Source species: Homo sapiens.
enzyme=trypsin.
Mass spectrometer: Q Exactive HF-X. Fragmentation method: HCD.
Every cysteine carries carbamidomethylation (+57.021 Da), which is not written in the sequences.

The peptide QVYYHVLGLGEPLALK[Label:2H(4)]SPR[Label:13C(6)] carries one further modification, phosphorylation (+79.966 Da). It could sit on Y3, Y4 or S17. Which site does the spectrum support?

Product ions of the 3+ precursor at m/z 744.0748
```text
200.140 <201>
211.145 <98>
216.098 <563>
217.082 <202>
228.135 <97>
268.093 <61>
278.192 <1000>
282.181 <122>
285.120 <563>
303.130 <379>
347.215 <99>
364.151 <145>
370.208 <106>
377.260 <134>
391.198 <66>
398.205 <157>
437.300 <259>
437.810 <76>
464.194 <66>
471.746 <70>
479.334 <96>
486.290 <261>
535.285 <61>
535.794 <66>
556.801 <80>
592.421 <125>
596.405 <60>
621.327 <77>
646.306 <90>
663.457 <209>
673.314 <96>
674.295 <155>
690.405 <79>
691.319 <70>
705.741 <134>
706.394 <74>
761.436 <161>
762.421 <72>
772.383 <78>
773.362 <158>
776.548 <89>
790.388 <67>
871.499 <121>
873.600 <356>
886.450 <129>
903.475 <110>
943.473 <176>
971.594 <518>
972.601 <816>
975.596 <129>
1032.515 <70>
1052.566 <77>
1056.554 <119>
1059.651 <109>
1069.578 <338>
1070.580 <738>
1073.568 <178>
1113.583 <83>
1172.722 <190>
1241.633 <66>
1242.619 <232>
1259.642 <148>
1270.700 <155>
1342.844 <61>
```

With the modification on S17 there is a fit to y8(2+) at 486.290, y6 at 761.436 and b9 at 1073.568; with it on Y4 there is not. The site that agrees with y8(2+) at 486.290, y6 at 761.436 and b9 at 1073.568 is S17 and not Y3. Modified at S17: QVYYHVLGLGEPLALK[Label:2H(4)]S[Phospho]PR[Label:13C(6)].

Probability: 0.99
Annotated peaks:
a2 200.14
internal PL 211.15
b2 228.14
y2 278.19
internal PLA 282.18
y3-H3PO4 347.22
b3 391.20
y8-H3PO4(2+) 437.30
internal YYH 464.19
b8-H2O(2+) 471.75
y4-H3PO4 479.33
y8(2+) 486.29
b10-H2O(2+) 556.80
y5-H3PO4 592.42
b11-H2O(2+) 621.33
y6-H3PO4 663.46
b5-H2O 673.31
b5-NH3 674.30
b5 691.32
y6 761.44
b6-H2O 772.38
b6-NH3 773.36
y7-H3PO4 776.55
b6 790.39
y8-H3PO4 873.60
b7-NH3 886.45
b7 903.48
b8-NH3 943.47
b9-NH3 1056.55
y10-H3PO4 1059.65
b9 1073.57
b10-NH3 1113.58
b11-H2O 1241.63
b11-NH3 1242.62
b11 1259.64
y13-H3PO4 1342.84